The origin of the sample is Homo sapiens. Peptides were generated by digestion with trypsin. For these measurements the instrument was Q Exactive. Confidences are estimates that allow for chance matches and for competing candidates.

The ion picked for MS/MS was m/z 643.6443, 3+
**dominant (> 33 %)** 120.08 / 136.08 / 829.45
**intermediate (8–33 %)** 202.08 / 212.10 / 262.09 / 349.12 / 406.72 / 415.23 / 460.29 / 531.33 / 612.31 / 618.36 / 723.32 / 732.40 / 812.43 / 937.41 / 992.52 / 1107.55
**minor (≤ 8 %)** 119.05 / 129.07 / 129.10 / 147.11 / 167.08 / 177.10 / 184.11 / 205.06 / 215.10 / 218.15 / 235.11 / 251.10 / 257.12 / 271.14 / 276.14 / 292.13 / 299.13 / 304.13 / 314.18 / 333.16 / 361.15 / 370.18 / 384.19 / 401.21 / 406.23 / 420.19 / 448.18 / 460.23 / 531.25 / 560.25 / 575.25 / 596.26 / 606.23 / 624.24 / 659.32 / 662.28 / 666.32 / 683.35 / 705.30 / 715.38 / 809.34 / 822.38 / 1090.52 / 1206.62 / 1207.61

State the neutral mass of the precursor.
Taking the proton mass 1.00728 off the m/z and then multiplying by 3 gives 1927.911 Da.

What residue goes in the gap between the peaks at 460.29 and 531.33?
Measured gap 71.04 versus residue mass 71.04: a match to alanine (A).

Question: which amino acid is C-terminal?
Lysine, symbol K.

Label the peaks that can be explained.
y1+ at 147.11, y2+ at 218.15, y3+ at 460.29, y4+ at 531.33, y5+ at 618.36, y6+ at 732.40, y7+ at 829.45, y7++ at 415.23, y8+ at 992.52, y9+ at 1107.55, y10+ at 1206.62, b2+ at 129.07, b3+ at 276.14, b5+ at 420.19, b7+ at 624.24, b8+ at 723.32, b9+ at 822.38, b10+ at 937.41, y1-H2O+ at 129.10, y6-NH3+ at 715.38, y7-NH3+ at 812.43, y7-H2O++ at 406.23, y7-NH3++ at 406.72, y9-NH3+ at 1090.52, b7-CH4SO+ at 560.25, b7-H2O+ at 606.23, b8-CH4SO+ at 659.32, b8-H2O+ at 705.30, a7+ at 596.26, internal PN-CO at 184.11, internal NS at 202.08, internal GM(+15.99) at 205.06, internal PN at 212.10, internal VD at 215.10, internal FS at 235.11, internal GGM(+15.99) at 262.09, internal GFS at 292.13, internal PNS at 299.13, internal GM(+15.99)V at 304.13, internal AK(+114.04) at 314.18, internal SGGM(+15.99) at 349.12, internal GGM(+15.99)V at 361.15, internal SAK(+114.04) at 401.21, internal PNSAK(+114.04) at 612.31, internal PNSAK(+114.04)A at 683.35, immonium F at 120.08, immonium Y at 136.08

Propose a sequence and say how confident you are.
1. AGFSGGM(+15.99)VVDYPNSAK(+114.04)AK - 99%

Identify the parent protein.
18S rRNA (guanine-N(7))-methyltransferase (BUD23, O43709), residues 181 to 198.

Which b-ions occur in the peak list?
b2, b3, b5, b7, b8, b9 and b10.

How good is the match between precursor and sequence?
The calculated m/z comes out at 643.6439, for an error of +0.7 ppm.